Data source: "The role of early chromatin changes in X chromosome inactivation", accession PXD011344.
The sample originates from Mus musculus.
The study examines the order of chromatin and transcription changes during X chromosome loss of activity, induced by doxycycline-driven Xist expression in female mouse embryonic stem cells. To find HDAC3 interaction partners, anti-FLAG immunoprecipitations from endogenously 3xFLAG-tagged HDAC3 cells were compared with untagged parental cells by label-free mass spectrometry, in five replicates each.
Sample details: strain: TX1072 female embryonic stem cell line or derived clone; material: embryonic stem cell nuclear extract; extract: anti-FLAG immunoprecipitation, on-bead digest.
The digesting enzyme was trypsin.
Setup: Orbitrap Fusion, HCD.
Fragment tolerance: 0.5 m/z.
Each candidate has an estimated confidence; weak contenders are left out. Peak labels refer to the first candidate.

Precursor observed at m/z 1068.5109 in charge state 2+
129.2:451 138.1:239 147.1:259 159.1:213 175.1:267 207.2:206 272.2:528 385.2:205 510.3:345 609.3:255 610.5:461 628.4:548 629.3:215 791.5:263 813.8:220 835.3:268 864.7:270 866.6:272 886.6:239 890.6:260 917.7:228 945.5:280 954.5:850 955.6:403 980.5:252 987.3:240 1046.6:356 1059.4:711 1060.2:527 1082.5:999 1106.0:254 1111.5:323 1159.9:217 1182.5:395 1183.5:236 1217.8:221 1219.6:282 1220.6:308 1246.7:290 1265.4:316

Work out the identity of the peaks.
175.1,y1
272.2,y2
385.2,y3
510.3,b5
609.3,y5
610.5,y11^2
813.8,y14^2
864.7,y15^2
954.5,y8
955.6,y8 iso1
1059.4,precursor-18^2
1082.5,y10
1111.5,b10
1182.5,b11
1183.5,b11 iso1
1219.6,y11

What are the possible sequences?
(-17.03)-QSPLTYEDHGAPFTSHLPR, probability 0.99

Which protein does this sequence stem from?
Nuclear receptor corepressor 2 (Ncor2, Q9WU42), residues 1508 to 1526.

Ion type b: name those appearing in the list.
b5, b10 and b11.

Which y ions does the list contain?
y1, y2, y3, y5, y8, y10, y11, y14 and y15.

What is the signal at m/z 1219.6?
That's y11 at m/z 1219.6, in other words the last 11 residues (HGAPFTSHLPR), charge 1+.